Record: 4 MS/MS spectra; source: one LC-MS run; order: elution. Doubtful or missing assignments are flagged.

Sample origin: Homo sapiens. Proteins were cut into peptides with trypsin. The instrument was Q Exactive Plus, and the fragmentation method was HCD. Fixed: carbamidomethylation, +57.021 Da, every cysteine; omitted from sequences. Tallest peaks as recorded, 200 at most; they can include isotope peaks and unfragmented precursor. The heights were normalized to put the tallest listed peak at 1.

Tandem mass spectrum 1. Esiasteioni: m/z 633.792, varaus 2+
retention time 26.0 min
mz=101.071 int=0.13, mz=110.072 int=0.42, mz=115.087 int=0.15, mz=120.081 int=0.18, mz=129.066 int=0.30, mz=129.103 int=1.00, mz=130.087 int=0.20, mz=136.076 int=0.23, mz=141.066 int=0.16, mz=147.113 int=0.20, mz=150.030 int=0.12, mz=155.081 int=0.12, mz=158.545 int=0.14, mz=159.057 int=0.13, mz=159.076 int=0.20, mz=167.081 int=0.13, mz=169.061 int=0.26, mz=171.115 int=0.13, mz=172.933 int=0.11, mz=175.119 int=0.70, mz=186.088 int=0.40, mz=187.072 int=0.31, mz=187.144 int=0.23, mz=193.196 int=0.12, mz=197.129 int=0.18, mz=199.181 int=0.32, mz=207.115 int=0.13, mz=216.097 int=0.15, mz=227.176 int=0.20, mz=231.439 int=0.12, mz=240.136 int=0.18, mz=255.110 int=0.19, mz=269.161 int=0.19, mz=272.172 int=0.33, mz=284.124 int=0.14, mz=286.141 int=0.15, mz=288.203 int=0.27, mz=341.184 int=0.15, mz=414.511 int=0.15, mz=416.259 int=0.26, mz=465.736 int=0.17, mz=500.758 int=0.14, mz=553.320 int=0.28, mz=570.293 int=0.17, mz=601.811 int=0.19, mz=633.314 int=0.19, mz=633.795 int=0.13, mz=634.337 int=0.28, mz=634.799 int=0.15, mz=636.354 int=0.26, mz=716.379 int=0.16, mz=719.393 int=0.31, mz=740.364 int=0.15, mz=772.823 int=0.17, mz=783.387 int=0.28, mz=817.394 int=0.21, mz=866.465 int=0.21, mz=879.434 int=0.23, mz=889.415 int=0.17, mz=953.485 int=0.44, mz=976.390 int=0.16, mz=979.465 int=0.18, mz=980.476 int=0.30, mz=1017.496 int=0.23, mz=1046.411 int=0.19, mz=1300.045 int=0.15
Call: GQSFM(+15.99)M(+15.99)HQIR
ID confidence: favoured
What each peak is:
101.071: immonium Q
110.072: immonium H
120.081: immonium F
169.061: b2-NH3
175.119: y1
186.088: b2
255.110: b3-H2O
288.203: y2
416.259: y3
553.320: y4
636.354: y5-CH4SO
783.387: y6-CH4SO
1017.496: y8-CH4SO

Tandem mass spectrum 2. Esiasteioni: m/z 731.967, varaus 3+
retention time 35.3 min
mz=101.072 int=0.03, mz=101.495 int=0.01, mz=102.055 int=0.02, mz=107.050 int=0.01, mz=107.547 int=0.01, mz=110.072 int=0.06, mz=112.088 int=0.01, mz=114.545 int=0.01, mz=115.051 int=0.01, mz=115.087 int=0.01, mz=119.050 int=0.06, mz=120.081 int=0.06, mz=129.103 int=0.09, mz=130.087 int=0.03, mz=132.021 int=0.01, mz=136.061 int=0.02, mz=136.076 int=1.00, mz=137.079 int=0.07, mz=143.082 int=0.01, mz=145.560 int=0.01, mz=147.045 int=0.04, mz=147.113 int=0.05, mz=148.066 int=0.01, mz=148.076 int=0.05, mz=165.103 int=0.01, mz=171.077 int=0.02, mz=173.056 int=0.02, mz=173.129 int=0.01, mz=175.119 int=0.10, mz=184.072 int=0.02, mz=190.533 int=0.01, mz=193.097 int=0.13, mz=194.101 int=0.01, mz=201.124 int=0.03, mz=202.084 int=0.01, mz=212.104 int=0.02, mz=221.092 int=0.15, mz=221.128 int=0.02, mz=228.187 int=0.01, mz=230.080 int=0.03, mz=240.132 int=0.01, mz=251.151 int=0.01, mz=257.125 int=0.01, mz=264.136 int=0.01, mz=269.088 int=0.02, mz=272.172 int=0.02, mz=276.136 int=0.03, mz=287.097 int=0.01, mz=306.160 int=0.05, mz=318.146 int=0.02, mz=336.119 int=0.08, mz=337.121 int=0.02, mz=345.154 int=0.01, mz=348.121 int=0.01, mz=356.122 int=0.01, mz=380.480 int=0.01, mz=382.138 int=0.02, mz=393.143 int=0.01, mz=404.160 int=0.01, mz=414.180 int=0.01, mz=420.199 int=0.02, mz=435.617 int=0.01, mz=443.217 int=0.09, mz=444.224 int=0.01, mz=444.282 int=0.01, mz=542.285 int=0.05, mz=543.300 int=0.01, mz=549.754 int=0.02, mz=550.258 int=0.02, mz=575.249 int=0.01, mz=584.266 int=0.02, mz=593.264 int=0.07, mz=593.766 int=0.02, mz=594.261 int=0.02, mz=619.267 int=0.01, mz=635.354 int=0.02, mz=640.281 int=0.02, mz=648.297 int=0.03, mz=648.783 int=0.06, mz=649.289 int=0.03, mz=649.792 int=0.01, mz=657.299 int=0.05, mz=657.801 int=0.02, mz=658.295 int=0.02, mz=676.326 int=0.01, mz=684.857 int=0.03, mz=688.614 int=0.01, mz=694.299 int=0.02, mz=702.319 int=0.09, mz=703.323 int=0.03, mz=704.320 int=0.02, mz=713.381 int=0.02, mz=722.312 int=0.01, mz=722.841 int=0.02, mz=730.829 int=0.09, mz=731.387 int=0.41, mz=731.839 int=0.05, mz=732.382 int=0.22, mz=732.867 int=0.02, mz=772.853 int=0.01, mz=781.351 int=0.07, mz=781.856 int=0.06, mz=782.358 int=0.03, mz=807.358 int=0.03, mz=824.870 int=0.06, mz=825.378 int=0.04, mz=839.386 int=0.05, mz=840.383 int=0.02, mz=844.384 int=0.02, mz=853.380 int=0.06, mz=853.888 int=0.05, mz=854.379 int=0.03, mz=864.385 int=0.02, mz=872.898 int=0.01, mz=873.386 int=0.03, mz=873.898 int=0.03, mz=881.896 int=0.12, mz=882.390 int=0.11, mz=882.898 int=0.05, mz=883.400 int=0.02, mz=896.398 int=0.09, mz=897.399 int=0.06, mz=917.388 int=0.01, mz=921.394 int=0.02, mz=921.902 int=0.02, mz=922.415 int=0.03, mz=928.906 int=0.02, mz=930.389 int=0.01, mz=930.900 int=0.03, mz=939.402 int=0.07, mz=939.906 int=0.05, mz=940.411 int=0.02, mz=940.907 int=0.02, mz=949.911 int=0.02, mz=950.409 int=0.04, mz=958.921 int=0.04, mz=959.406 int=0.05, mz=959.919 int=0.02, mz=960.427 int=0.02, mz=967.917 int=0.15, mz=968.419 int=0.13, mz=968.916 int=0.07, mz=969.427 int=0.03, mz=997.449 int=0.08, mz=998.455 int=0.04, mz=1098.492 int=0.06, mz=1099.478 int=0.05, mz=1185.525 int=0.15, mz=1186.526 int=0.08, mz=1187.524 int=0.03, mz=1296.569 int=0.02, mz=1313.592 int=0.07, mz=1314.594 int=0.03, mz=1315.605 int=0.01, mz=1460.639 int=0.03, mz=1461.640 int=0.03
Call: none found

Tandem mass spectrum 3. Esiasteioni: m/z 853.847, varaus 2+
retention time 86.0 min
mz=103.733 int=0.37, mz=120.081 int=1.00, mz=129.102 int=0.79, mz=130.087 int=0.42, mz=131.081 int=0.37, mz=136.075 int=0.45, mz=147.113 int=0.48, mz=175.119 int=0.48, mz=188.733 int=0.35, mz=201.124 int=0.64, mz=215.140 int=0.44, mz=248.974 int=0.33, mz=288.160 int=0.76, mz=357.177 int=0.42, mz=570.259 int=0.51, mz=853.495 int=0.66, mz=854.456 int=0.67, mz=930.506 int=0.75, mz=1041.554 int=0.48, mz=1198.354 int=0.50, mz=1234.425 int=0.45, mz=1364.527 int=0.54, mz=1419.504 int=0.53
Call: not identified

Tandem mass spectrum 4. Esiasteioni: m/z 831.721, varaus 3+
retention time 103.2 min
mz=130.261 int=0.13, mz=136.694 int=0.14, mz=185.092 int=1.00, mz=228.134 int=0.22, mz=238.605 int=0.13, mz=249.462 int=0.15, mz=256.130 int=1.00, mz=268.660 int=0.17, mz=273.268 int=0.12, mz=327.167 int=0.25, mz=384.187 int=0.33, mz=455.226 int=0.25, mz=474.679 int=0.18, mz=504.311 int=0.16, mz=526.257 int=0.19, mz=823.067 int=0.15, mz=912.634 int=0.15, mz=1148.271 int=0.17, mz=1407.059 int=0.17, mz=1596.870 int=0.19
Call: unassigned